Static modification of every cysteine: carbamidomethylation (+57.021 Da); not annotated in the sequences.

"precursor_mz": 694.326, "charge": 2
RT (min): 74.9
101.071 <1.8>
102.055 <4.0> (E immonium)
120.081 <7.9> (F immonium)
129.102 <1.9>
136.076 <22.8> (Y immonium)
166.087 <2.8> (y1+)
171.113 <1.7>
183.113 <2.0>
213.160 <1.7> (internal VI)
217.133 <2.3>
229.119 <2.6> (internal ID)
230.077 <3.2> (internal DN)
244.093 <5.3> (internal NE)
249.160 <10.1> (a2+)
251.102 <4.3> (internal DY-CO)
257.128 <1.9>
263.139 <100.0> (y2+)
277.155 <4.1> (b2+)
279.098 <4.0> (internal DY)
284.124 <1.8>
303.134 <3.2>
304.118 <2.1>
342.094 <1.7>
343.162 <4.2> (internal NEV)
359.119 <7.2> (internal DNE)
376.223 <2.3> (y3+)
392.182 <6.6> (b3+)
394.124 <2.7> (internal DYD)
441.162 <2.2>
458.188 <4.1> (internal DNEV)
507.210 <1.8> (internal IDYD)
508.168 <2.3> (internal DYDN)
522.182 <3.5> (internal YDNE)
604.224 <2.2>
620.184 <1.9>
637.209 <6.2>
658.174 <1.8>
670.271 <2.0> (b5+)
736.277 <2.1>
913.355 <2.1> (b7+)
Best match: YIDYDNEVIPF (0.99)
Formula: C66H90N12O21
Theoretical neutral mass: 1386.6343 Da
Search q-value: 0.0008
Measured neutral mass: 1386.637 Da
Specificity: one end was not made by the enzyme
Stretches of unproven order: Y1-I2, Y4-D5, N6-E7

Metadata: Origin (species): Synechococcus elongatus PCC 7942 = FACHB-805. Sample conditions: strain: PCC 7942; material: isolated thylakoid membranes; genotype: wild type; medium: BG11; treatment: growth light (40 µmol photons m-2 s-1); time: 14 days. The digesting enzyme was trypsin. Spectrometer: Q Exactive.